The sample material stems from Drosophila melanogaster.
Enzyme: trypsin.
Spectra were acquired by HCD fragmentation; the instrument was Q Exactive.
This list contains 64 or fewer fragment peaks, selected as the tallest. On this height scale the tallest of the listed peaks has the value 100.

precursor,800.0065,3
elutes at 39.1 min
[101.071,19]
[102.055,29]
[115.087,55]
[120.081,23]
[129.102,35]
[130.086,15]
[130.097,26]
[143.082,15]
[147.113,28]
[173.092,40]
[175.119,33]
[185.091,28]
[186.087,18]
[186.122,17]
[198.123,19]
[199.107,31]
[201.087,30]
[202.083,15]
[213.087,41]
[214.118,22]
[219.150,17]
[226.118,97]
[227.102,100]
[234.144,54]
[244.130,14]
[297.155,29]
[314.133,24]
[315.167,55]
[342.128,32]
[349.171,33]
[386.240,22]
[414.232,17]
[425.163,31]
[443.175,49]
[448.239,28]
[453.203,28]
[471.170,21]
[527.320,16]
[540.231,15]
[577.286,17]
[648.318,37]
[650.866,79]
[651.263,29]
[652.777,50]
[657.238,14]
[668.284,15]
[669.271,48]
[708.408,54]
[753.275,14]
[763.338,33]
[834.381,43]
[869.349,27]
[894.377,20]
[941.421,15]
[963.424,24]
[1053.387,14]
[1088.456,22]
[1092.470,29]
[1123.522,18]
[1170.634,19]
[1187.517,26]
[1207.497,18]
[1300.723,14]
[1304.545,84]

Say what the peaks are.
1304.545 -> y12, 234.144 -> y2, 652.777 -> y12++, 443.175 -> internal EPES, 669.271 -> internal PEPESE, 834.381 -> y8, 173.092 -> a2, 648.318 -> y6, 129.102 -> y1-H2O, 763.338 -> y7, 349.171 -> y3, 342.128 -> internal PDE, 201.087 -> b2, 102.055 -> imm(E), 1092.470 -> y10, 448.239 -> y4, 147.113 -> y1, 869.349 -> b8, 314.133 -> internal PES, 963.424 -> y9, 471.170 -> internal PDEE, 101.071 -> imm(Q), 1207.497 -> y11, 577.286 -> y5, 668.284 -> internal PESEPQ, 540.231 -> internal PEPES, 130.086 -> y1-NH3, 657.238 -> internal PDEEAD

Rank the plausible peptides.
AEPEPESEPQPDEEADAEVDSK (almost certain, 99%)

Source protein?
ATP-binding cassette sub-family F member 1 (Dmel\CG1703, Q9VYW4), residues 262 to 283 (shared; other genes: 1).

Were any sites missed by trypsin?
No site was missed.

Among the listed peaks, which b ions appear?
b2 and b8.

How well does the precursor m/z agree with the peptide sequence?
m/z (calc) = 800.0066; error = -0.1 ppm.